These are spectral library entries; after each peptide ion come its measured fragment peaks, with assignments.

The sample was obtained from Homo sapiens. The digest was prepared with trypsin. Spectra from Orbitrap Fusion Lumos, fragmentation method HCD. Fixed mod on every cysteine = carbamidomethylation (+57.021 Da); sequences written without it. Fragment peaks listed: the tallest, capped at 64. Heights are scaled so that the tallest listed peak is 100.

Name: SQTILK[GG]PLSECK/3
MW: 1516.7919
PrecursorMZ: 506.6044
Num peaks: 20
130.480 11
147.961 25
163.436 11
164.861 10
178.217 100
181.059 13
215.139 18 TI internal
216.098 12 b_2
216.529 12
243.145 13
249.069 14
263.386 12
272.768 13
367.184 22 y_6++
401.984 20
523.216 24 y_4
544.799 15 y_8++
636.308 20 y_5
733.356 85 y_6
975.473 16 y_7
Posterior probability: 0.99

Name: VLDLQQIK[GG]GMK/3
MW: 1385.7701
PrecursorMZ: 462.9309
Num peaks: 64
122.513 7
129.102 10 y_1-H2O
130.086 9 y_1-NH3
147.112 21 y_1
149.044 9
167.054 9
178.209 54
178.229 37
185.165 86 a_2
187.107 24
201.123 66
203.425 8
213.159 25 b_2
224.672 7
225.043 8
228.777 8
229.118 29
242.149 14
257.124 9
272.172 34
278.152 11 y_2
328.187 23 b_3
335.175 56 y_3
341.018 40
342.210 7
347.133 12
356.828 7
357.176 9 DLQ internal
359.029 100
373.235 10
375.249 11
377.153 9
429.090 45
430.090 98
431.207 13 K[GG]GM internal
436.747 7
445.122 8
445.293 16
446.122 15
446.205 8
456.246 20
456.738 7
464.758 17
465.253 19 y_7-NH3++
468.215 8
485.237 13 DLQQ internal
514.308 13
521.295 10
530.805 8
559.794 9
569.335 9 b_5
577.315 69 y_4
598.324 11
613.377 55
615.491 9
690.396 30 y_5
726.463 16
800.451 12
801.426 31 y_6-NH3
802.443 11
818.456 46 y_6
929.491 24 y_7-NH3
946.515 23 y_7
1002.508 8
Posterior probability: 0.99